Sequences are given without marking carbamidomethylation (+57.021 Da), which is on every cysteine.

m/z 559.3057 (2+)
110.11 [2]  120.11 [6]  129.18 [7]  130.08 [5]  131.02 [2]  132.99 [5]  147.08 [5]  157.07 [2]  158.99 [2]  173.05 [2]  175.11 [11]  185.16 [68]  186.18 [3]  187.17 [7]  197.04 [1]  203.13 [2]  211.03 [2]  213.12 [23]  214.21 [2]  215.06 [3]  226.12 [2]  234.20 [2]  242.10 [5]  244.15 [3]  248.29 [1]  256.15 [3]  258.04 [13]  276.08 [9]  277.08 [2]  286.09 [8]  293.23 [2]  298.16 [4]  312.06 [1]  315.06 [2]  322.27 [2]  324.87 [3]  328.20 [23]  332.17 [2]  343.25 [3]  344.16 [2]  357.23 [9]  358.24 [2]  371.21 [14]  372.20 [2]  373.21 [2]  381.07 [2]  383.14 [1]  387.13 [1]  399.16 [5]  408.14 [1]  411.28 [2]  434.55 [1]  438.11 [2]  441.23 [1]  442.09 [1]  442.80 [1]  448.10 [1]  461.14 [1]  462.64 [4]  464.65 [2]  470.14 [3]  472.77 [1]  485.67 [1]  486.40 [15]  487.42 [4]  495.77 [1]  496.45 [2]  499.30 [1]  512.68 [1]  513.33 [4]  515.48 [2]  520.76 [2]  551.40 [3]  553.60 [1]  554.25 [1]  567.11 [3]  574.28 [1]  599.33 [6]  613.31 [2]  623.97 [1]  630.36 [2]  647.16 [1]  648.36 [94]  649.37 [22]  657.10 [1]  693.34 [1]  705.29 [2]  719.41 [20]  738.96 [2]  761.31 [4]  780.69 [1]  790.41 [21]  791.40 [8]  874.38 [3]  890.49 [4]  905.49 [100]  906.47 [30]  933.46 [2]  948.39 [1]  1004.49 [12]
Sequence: AIGAS[+79.9663]APILPK
Match probability: 0.98
Mods: phosphorylation on S5
Elemental formula: C48H85N12O16P
Matched intensity: 33%
Identified fragments: 147.08 = y(1) +K, 244.15 = y(2) +P, 357.23 = y(3) +L, 185.16 = b(2) +AI, 242.10 = b(3) +G, 551.40 = b(6) +AS[+79.9663]A, 648.36 = b(7) +P, 761.31 = b(8) +I, 874.38 = b(9) +L, 129.18 = y(1)-H2O, 157.07 = a(2), 358.24 = y(3) M+1, 649.37 = b(7) M+1

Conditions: The sample originates from Homo sapiens. Conditions of this sample: material: purified recombinant Drp1 protein; extract: in-gel trypsin digest. The measurements were made on Orbitrap Fusion. Fragment masses are of low resolution, good to about 0.5 m/z.